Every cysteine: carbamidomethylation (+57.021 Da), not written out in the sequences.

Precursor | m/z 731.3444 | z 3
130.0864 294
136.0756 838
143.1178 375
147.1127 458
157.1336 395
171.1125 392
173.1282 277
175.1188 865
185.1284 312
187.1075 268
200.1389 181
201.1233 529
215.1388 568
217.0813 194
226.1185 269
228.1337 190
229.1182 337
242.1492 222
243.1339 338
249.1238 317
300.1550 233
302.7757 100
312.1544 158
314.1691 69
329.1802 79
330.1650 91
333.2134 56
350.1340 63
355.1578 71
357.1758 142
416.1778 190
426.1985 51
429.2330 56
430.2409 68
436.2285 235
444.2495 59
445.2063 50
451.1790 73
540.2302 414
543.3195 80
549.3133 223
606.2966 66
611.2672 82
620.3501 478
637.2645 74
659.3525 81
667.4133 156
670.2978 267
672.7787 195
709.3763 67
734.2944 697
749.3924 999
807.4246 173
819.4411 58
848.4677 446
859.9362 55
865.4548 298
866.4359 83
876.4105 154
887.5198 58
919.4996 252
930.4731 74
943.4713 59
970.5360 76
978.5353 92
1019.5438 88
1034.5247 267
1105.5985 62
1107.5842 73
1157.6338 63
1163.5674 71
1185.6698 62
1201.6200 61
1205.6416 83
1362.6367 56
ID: M[Oxidation]M[Oxidation]RPGEPPTEDAVEALFNR
Confidence in the match: 0.99
Monoisotopic mass: 2191.0038 Da
Error: +3.5 ppm
Matched intensity: 38%
Backbone bonds with an ion: 12 of 18
Residues the ladder does not order: M1-R3, P4-E6, P8-T9, F17-N18
Ion assignments: 175.1188 [y1], 300.1550 [int(AVE)], 314.1691 [int(EAL)], 416.1778 [b7(2+)], 436.2285 [y3], 451.1790 [b3], 540.2302 [int(PPTED)], 549.3133 [y4], 611.2672 [int(PPTEDA)], 620.3501 [y5], 637.2645 [b11(2+)], 670.2978 [b6-CH4SO], 672.7787 [b12(2+)], 734.2944 [b6], 749.3924 [y6], 848.4677 [y7], 919.4996 [y8], 1034.5247 [y9], 1163.5674 [y10]

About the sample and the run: Digestion of the proteins employed trypsin. The measurements were made on Q Exactive.